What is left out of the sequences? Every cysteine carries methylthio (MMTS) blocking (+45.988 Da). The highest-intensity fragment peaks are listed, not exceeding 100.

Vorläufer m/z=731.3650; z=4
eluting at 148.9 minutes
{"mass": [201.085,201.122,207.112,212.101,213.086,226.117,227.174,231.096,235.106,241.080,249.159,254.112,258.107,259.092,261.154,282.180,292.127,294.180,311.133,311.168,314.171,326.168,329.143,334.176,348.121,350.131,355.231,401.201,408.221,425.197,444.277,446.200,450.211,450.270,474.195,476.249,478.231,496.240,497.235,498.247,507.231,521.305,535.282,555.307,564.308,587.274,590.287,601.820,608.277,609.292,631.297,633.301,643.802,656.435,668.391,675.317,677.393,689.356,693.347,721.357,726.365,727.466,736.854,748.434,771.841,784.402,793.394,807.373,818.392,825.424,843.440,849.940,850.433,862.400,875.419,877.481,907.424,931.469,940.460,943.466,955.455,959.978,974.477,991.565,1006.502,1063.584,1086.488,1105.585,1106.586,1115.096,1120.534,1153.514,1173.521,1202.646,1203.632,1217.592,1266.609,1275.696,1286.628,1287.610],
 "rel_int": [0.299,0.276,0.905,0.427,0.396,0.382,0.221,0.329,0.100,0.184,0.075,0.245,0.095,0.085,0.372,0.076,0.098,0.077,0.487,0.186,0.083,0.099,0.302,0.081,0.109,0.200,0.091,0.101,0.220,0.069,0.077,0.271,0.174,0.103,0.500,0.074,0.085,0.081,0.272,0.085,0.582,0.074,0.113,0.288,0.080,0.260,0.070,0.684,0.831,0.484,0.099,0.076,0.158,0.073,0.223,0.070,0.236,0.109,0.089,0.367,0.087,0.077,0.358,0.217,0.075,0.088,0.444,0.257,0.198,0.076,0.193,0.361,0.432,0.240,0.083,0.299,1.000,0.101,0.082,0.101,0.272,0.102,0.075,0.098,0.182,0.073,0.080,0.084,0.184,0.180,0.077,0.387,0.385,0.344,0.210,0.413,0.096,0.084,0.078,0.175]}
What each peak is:
496.240: y4
633.301: y5
862.400: y7
1153.514: y9
1266.609: y10
771.841: y12^2
807.373: y13^2
907.424: y15^2
227.174: b2
355.231: b3
555.307: b5
668.391: b6
478.231: y4-18
875.419: y15-64^2
Potential peptides: {"LIQEALAQGNASLAEM(+15.99)IYQTQHSFDK": "90%"}
Modified residues: oxidation on M16 | Formula: C127H200N34O43S | Matched intensity: 15% | Protein match: Coatomer subunit alpha (COP1, P53622) | Precursor neutral mass: 2921.431 Da

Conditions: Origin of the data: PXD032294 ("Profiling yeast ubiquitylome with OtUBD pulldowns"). Derived from Saccharomyces cerevisiae. Sample conditions: material: whole cell lysate, affinity pulldown eluate; medium: YPD; time: mid-exponential phase. Protein cleavage by trypsin. The spectra were recorded on Q Exactive.